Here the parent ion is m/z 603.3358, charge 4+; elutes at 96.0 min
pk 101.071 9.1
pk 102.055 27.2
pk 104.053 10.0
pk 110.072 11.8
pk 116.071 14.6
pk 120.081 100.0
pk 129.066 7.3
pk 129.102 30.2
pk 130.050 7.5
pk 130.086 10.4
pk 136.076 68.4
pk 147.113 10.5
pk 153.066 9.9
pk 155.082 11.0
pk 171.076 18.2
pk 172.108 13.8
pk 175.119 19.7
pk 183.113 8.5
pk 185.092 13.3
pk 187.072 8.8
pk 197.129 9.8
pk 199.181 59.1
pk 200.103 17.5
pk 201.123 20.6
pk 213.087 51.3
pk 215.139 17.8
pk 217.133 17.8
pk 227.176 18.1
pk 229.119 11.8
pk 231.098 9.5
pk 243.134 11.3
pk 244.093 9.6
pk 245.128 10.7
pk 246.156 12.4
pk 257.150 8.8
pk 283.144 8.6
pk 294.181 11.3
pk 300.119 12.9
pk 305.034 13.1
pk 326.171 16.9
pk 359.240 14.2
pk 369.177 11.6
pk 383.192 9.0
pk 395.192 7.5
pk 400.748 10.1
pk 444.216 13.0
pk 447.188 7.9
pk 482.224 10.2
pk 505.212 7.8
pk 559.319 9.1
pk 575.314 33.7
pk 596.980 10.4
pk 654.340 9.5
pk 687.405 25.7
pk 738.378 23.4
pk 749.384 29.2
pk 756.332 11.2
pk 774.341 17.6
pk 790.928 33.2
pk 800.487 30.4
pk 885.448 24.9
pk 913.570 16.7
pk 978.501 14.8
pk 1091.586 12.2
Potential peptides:
1) KTTTVGVIIPDISSIFYSELAR, 0.90
Mods: none; Chemical formula: C110H180N26O34; Error: -0.6 ppm; Bonds covered: 9 of 21; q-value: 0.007; Protein: Catabolite control protein A (ccpA, P25144); Protein's organism: Bacillus subtilis
Peak labels:
  102.055 imm(E)
  120.081 imm(F)
  136.076 imm(Y)
  175.119 y1
  246.156 y2
  326.171 IPD internal
  359.240 y3
  400.748 b8²⁺
  575.314 y5
  687.405 b7
  738.378 y6
  749.384 y13²⁺
  800.487 b8
  885.448 y7
  913.570 b9

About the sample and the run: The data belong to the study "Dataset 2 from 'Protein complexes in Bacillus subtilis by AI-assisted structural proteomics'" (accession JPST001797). Source species: Bacillus subtilis subsp. subtilis str. 168. Conditions of this sample: strain: 168; material: cell debris (insoluble fraction); treatment: in-cell crosslinking with DSSO; fraction: SCX 5, SEC 8. Protease used: trypsin. Acquisition instrument: Q Exactive HF.